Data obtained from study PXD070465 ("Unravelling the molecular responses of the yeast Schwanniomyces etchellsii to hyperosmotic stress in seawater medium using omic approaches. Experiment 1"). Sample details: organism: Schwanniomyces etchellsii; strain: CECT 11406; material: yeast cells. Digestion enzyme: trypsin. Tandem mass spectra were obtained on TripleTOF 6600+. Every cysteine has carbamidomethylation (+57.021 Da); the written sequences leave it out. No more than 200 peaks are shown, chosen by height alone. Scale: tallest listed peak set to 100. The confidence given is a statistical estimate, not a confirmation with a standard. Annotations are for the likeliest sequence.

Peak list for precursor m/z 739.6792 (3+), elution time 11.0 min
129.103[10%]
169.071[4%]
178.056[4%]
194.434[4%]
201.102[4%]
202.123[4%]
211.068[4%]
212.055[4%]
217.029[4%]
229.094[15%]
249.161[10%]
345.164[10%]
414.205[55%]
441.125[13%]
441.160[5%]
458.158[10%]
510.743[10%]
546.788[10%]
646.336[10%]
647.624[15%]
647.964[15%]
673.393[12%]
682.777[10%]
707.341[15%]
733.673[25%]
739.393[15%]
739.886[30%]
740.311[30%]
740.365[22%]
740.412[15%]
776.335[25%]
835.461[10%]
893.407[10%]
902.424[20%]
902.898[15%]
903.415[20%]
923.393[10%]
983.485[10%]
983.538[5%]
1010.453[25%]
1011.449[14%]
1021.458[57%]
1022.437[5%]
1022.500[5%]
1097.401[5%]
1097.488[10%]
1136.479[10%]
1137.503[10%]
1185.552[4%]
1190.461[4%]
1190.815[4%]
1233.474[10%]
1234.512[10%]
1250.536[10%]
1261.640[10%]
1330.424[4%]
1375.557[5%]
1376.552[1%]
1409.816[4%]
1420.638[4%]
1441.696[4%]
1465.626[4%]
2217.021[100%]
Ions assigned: 776.335 is y(7), 923.393 is y(8), 1010.453 is y(9), 1097.488 is y(10), 1234.512 is y(11), 1420.638 is y(13), 902.424 is y(17) 2+, 983.485 is b(9), 1441.696 is b(13), 129.103 is y(1)-H2O, 893.407 is y(17)-H2O 2+, 249.161 is a(2), 733.673 is prec-H2O 3+, 2217.021 is prec, 1011.449 is y(9) isotope
ID: LYHPQASVSHSSFPSDNSEK
Match probability: 0.90
PTMs: none; Chemical formula: C96H141N27O34; Precursor error: +1.1 ppm; Cleavages seen: 7 of 19